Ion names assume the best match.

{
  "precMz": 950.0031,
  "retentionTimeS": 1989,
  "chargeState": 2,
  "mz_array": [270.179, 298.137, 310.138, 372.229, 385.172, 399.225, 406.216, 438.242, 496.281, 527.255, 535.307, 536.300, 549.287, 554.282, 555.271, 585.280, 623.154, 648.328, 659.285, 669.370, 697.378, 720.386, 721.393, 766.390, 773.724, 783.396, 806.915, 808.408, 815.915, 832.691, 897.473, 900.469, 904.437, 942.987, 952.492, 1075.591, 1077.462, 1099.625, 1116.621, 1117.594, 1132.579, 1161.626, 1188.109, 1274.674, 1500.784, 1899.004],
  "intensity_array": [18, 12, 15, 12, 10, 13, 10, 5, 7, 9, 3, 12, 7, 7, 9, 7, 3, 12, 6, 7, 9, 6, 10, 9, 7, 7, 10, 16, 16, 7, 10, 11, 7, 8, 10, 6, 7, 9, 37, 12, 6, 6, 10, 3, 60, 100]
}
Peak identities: 438.242 (y4+); 535.307 (y5+); 720.386 (y8+); 1116.621 (y12+); 1274.674 (y14+); 1500.784 (y16+); 900.469 (y19++); 270.179 (b3+); 399.225 (b4+); 496.281 (b5+); 783.396 (b8+); 806.915 (y17-NH3++); 1161.626 (b12-H2O+); 1899.004 (parent+); 385.172 (int(PEAS))
Call: VAVEPEASPVLSGGAPGPHK
Reliability: fairly confident, 90%
Formula: C84H135N23O27; Theoretical neutral mass: 1897.9898 Da; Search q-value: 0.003; Protein match: cysteine synthase (CCNA_03740, A0A0H3CE62); Species: Caulobacter vibrioides; Observed mass: 1897.992 Da

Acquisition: Species of origin: Caulobacter vibrioides NA1000. Experimental condition: strain: NA1000; material: whole cells. The peptides come from proteins digested with trypsin. Analysis was carried out on timsTOF Pro.